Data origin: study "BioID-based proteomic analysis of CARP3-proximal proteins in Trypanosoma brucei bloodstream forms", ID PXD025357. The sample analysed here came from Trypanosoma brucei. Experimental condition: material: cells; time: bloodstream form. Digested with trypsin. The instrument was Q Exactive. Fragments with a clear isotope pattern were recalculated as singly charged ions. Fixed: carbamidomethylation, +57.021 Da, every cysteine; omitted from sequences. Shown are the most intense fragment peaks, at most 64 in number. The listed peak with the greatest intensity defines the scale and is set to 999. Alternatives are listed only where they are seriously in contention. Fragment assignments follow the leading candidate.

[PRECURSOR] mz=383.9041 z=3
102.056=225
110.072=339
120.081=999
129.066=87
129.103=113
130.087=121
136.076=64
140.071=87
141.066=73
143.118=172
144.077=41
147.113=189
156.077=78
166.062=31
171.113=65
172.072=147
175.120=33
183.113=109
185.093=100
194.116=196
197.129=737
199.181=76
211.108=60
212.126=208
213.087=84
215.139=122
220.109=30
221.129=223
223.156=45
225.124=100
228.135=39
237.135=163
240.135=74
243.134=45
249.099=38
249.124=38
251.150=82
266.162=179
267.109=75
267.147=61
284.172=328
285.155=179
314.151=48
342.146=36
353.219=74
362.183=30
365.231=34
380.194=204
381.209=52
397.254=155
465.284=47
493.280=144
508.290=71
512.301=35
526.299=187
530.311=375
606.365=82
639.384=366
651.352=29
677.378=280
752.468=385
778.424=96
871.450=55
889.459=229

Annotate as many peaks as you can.
imm E = 102.06, imm H = 110.07, y1-18 = 129.10, y1-17 = 130.09, y1 = 147.11, b2-17 = 211.11, b2 = 228.14, b3-18 = 267.15, b3 = 285.16, internal LEH-18 = 362.18, internal LEH = 380.19, y3 = 397.25, internal LLEH = 493.28, y4-18 = 508.29, y4 = 526.30, y5 = 639.38, y6 = 752.47

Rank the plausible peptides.
LNGLLLEHIK
How sure: 0.95

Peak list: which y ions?
y1, y3, y4, y5 and y6.

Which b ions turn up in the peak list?
b2 and b3.

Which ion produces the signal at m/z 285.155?
m/z 285.155 is b3: the first 3 residues (LNG), charge 1+.

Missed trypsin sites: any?
No missed cleavages.